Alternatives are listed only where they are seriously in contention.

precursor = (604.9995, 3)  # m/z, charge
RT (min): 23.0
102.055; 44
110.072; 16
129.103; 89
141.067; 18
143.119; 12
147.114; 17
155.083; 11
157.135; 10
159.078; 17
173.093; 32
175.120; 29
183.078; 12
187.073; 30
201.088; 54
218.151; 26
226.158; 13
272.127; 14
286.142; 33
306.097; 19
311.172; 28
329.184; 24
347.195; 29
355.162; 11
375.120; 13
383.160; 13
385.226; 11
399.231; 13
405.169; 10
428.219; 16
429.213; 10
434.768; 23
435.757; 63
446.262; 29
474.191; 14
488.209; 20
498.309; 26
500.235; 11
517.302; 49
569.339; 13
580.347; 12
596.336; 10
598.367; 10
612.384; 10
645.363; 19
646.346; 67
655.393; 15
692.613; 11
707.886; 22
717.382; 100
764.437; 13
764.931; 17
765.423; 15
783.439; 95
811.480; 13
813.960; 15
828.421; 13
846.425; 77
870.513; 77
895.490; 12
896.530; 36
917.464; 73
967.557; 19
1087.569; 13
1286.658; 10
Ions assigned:
imm. E: 102.055
y_1-H2O: 129.103
y_1: 147.114
a_2: 159.078
int(AE-CO): 173.093
int(AE-H2O): 183.078
b_2: 187.073
int(AE): 201.088
y_2: 218.151
int(AEA): 272.127
b_3: 286.142
y_3-H2O: 329.184
y_3: 347.195
b_4: 399.231
y_4: 446.262
y_5: 517.302
b_6-H2O: 580.347
b_6: 598.367
y_6: 646.346
y_14^2+: 707.886
y_7: 717.382
y_15^2+: 764.437
b_8-H2O: 765.423
b_8: 783.439
y_16^2+: 813.960
y_8-H2O: 828.421
y_8: 846.425
b_9: 896.530
y_9: 917.464
b_10: 967.557
y_11: 1087.569
y_13: 1286.658
Proposed sequence: ADVLKAQGLAEAEAVEAK
ID confidence: confident
Mods: none
Chemical formula: C78H133N21O28
Calculated monoisotopic mass: 1811.9629 Da
Mass error: +7.6 ppm
Bond coverage: 16 of 17
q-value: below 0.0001
Neutral mass: 1811.977 Da

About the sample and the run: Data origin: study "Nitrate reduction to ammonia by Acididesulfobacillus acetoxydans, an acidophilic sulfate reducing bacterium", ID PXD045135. Biological source: Acididesulfobacillus acetoxydans. The proteins had been digested by trypsin. How were the spectra acquired? On Orbitrap Exploris 480, using HCD.